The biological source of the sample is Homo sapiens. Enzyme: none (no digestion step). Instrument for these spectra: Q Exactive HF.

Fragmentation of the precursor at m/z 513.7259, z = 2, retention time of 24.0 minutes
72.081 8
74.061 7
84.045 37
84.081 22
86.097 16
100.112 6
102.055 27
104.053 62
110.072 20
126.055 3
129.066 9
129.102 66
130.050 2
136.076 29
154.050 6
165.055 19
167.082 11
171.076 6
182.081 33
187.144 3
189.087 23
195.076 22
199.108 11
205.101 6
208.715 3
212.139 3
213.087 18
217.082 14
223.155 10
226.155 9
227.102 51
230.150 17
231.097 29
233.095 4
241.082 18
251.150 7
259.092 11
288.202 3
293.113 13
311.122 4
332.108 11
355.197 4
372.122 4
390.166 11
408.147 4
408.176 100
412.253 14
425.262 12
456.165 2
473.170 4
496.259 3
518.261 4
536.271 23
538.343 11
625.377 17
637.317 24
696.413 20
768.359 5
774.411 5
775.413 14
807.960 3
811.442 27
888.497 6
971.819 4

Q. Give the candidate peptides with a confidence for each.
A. {"EEMTKPEY": "99%"}

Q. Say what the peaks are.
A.
- 74.061: Imm-T
- 84.045: Imm-E-H2O
- 84.081: Imm-K-NH3
- 102.055: a1
- 104.053: Imm-M
- 136.076: Imm-Y
- 182.081: y1
- 231.097: a2
- 241.082: b2-H2O
- 259.092: b2
- 293.113: y2-H2O
- 311.122: y2
- 355.197: int KPE
- 372.122: b3-H2O
- 390.166: y3-H2O
- 408.176: y3
- 473.170: b4-H2O
- 518.261: y4-H2O
- 536.271: y4
- 637.317: y5
- 768.359: y6
Another precursor seems to contribute: SEDASIHRL/2 at m/z 514.26, with b2 217.082, y2 288.202, b3 332.108, y3 425.262, y4 538.343, y5 625.377, y6 696.413, y7 811.442